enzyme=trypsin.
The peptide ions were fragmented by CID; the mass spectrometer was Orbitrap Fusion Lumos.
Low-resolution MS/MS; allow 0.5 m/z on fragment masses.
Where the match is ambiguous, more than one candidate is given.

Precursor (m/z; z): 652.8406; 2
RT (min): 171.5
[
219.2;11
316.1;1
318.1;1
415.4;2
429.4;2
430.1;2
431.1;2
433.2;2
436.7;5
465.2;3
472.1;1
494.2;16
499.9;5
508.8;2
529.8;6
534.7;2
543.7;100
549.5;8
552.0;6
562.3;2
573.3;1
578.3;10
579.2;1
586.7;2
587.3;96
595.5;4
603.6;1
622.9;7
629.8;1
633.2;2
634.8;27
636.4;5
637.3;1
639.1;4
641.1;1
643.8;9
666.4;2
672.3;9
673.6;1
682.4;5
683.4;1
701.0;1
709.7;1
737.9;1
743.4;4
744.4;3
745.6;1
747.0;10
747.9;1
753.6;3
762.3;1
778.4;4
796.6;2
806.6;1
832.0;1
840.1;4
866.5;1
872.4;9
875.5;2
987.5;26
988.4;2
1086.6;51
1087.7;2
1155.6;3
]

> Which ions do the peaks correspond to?
219.2,y2 +SI
433.2,y4 +DV
633.2,y6 +AE
672.3,b4
743.4,b5 +A
872.4,b6 +E
987.5,b7 +D
1086.6,b8 +V
1155.6,b9-H2O
643.8,parent-H2O++
988.4,b7 isotope
1087.7,b8 isotope

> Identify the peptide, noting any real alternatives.
(tmt)-ELAEAEDVSI
Est. probability: 99%

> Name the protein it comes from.
ATP synthase F(0) complex subunit e, mitochondrial (Atp5me, P29419), residues 60 to 69 (not unique: other genes encoding it, 1).